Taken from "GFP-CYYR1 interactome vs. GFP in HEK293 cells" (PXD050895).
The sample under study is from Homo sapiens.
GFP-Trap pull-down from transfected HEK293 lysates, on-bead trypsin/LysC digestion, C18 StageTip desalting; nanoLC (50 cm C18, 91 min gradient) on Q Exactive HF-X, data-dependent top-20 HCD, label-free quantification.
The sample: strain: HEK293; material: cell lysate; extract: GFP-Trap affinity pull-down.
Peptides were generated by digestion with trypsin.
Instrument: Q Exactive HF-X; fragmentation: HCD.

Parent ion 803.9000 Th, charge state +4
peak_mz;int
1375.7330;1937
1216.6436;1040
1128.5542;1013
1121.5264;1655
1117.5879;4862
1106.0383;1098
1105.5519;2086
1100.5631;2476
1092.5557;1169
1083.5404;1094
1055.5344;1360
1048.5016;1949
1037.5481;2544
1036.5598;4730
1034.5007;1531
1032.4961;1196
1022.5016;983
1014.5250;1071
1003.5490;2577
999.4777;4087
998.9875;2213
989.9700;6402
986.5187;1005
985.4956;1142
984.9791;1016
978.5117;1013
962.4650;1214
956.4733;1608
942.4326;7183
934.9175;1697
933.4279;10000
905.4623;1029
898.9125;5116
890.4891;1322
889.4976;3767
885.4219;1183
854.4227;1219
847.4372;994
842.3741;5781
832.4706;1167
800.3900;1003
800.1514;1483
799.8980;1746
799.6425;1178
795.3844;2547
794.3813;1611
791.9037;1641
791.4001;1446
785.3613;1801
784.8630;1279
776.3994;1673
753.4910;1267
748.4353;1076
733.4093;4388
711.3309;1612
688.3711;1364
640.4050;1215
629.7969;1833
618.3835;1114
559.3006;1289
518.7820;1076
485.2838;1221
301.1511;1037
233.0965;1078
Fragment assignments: 933.4279 b16-H2O^2, 942.4326 b16^2, 989.9700 b17-H2O^2, 842.3741 b14^2, 898.9125 b15^2, 1117.5879 y10, 733.4093 y6, 889.4976 y8, 1003.5490 y9, 1037.5481 y18-H2O^2, 1100.5631 y10-NH3, 998.9875 b17^2, 1048.5016 b18^2, 629.7969 b11^2, 785.3613 b13^2 isotope, 799.8980 parent-NH3^4 isotope, 1121.5264 b10, 711.3309 b12^2, 794.3813 b21^3, 800.1514 parent-NH3^4 2nd isotope, 559.3006 y10^2, 784.8630 b13^2, 485.2838 int(IRSQ), 799.6425 parent-NH3^4, 832.4706 y7, 618.3835 y5, 1216.6436 y11, 986.5187 y9-NH3
Possible peptides:
  DSEAIRSQYAHYFDLSLVNNGVDETLKK - 0.99
Modifications: none; Formula: C141H218N38O48; Precursor error: -2.4 ppm; Backbone bonds with an ion: 14 of 27; From protein: 55 kDa erythrocyte membrane protein (MPP1, Q00013); Species: Homo sapiens; Order taken from the database: D1-A10, E24-K28